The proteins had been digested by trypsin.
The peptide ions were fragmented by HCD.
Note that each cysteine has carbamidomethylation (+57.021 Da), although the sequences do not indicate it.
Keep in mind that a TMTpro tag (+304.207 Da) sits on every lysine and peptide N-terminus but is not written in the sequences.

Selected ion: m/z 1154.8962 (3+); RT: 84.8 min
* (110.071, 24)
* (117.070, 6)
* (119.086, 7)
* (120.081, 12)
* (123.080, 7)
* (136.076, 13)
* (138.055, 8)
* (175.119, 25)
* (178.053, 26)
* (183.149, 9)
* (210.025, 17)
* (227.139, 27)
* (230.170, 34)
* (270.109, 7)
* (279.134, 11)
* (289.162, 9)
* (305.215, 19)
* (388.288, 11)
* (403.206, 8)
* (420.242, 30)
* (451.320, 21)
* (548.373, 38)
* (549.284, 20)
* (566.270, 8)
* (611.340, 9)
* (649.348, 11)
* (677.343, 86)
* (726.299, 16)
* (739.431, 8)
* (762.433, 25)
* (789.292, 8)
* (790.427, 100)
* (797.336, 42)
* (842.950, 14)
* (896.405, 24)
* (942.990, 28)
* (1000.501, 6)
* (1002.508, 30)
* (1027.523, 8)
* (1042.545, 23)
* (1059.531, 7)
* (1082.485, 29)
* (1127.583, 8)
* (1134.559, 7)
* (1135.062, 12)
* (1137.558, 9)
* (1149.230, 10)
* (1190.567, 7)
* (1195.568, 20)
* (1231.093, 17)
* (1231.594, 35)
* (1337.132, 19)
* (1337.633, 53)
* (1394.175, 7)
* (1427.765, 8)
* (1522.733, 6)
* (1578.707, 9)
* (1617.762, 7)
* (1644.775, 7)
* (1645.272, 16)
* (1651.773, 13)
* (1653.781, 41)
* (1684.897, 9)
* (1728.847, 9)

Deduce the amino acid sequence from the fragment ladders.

The precursor at m/z 1154.8962 with charge 3+ has a neutral mass of 3461.667 Da.

Reading from the C-terminal end, the y series starts at water plus a proton (19.018):
y1 175.119: +156.101 = R
y? 289.162: +114.043 = tentatively N, or G + G
y? 403.206: +114.044 = N
y? 566.270: +163.064 = Y
y? 726.299: +160.029 = C(+57.02)
y? 797.336: +71.037 = A
y? 896.405: +99.069 = V
y? 1082.485: +186.080 = W
y? 1195.568: +113.083 = L/I
y? 1684.897: +489.329 = a gap that fits G + K(+304.21) (order open)
Between the last y ion and the whole peptide (MH+): 1777.78 = residues not identified by this step

b series, read from the N-terminus, beginning at a proton (1.007):
b1 420.242: +419.235 = D with the terminal +304.21
b2 549.284: +129.042 = E
b3 677.343: +128.059 = Q
b4 790.427: +113.084 = L/I
b6 1002.508: +212.081 = a gap that fits D + P (order open)
b7 1059.531: +57.023 = G
b8 1190.567: +131.036 = M
b? 1578.707: +388.140 = residues not identified by this step

Joining the ladders at b 1578.707 and y 1684.897: 200.08 = a gap that fits A + E (order open)

Putting the steps together: DEQL{212.081}GM{388.140}{200.08}{489.329}LWVACYN{114.043}R. This is not a full sequence. Leu and Ile weigh the same, so both are written L.

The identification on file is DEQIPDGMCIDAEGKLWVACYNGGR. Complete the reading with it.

212.081 Da is PD, whose residues add up to 212.080.
388.140 Da is C(cam)ID, whose residues add up to 388.142.
200.08 Da is AE, whose residues add up to 200.080.
489.329 Da is GK(tmtpro), whose residues add up to 489.324.
114.043 Da is GG, whose residues add up to 114.043.
Its calculated mass is 3461.666 Da, and the precursor gives 3461.667.

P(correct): 99%
Assigned peaks: y1 = 175.119, y3 = 289.162, y4 = 403.206, y5 = 566.270, y6 = 726.299, y7 = 797.336, y8 = 896.405, y9 = 1082.485, y10 = 1195.568, y12 = 1684.897, y12 2+ = 842.950, y14 2+ = 942.990, y15 2+ = 1000.501, y19 2+ = 1231.093, y21 2+ = 1337.132, b1 = 420.242, b2 = 549.284, b3 = 677.343, b4 = 790.427, b6 = 1002.508, b7 = 1059.531, b8 = 1190.567, b11 = 1578.707, b15 2+ = 1134.559, b24 2+ = 1644.775, a3 = 649.348, a4 = 762.433, precursor-NH3 3+ = 1149.230, internal PDG = 270.109, Y immonium = 136.076, intact tag = 305.215, b15 2+ isotope = 1135.062, y19 2+ isotope = 1231.594, y21 2+ isotope = 1337.633, b24 2+ isotope = 1645.272